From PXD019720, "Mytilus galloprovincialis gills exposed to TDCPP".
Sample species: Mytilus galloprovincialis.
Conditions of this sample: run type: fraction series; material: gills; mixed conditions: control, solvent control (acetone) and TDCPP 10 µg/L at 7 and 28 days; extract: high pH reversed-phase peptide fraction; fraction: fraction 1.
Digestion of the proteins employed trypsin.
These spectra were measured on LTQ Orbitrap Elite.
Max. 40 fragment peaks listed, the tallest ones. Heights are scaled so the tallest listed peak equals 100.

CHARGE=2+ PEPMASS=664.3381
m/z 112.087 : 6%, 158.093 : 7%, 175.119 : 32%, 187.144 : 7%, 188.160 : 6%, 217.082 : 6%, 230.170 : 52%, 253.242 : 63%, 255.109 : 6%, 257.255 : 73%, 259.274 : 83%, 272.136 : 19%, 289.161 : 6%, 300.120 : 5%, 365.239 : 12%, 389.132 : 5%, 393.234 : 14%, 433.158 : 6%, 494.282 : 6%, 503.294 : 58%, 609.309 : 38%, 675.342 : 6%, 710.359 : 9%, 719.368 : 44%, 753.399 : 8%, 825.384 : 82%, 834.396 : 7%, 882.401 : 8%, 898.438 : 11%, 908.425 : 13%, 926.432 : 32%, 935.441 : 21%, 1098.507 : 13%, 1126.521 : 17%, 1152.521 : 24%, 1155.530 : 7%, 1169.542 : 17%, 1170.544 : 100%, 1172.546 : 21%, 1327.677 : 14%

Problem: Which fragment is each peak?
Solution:
m/z 175.119: y1
m/z 289.161: y2
m/z 503.294: y4
m/z 719.368: y6
m/z 834.396: y7
m/z 935.441: y8
m/z 393.234: b1
m/z 494.282: b2
m/z 609.309: b3
m/z 710.359: b4
m/z 825.384: b5
m/z 926.432: b6
m/z 158.093: y1-NH3
m/z 272.136: y2-NH3
m/z 908.425: b6-H2O
m/z 365.239: a1
m/z 898.438: a6
m/z 1327.677: precursor
m/z 217.082: internal-TD
m/z 433.158: internal-TDTD
m/z 112.087: imm. R-NH3
m/z 230.170: intact tag

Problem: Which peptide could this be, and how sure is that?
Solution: {"[+229.1629]-YTDTDTINR": "very strong"}

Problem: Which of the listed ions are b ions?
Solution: b1, b2, b3, b4, b5 and b6.

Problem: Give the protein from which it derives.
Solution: Collagen, type VI, alpha (MGAL_10B022863, A0A8B6H779), residues 5646 to 5654.

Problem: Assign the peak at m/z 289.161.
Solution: The ion y2 gives the peak at m/z 289.161; it corresponds to the last 2 residues (NR), charge 1+.

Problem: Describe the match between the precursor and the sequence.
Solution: Since the calculated m/z is 664.3382, the error works out to -0.2 ppm.